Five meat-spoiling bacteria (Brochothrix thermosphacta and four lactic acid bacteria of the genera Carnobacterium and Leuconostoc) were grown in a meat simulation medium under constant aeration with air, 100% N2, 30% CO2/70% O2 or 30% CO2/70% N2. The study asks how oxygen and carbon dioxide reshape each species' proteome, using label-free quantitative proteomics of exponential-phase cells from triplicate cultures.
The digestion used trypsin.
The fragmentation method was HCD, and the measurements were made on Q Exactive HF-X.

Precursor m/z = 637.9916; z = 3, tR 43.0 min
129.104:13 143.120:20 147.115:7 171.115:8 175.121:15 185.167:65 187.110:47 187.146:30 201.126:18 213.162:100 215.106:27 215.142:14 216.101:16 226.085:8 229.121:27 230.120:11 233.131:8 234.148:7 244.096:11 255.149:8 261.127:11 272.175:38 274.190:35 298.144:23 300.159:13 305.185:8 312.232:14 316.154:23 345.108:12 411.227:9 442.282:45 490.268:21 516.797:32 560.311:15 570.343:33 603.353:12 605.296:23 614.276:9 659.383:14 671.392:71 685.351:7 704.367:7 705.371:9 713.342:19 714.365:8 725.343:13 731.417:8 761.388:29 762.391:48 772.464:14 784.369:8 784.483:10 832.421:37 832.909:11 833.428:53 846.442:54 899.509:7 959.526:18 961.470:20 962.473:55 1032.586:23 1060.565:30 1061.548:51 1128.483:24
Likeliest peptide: NFHTGGVAGGN(+0.98)DITQGLPR
Certainty: highly likely, 95%
Other possibilities: none found
Precursor mass error: +15.4 ppm; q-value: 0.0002; Neutral mass: 1910.953 Da
Identified fragments:
y1: 175.12
y2-NH3: 255.15
y2: 272.18
y4: 442.28
y5: 570.34
b6: 614.28
y6: 671.39
a7: 685.35
b7: 713.34
y7: 784.48
y8: 899.51
b12: 1128.48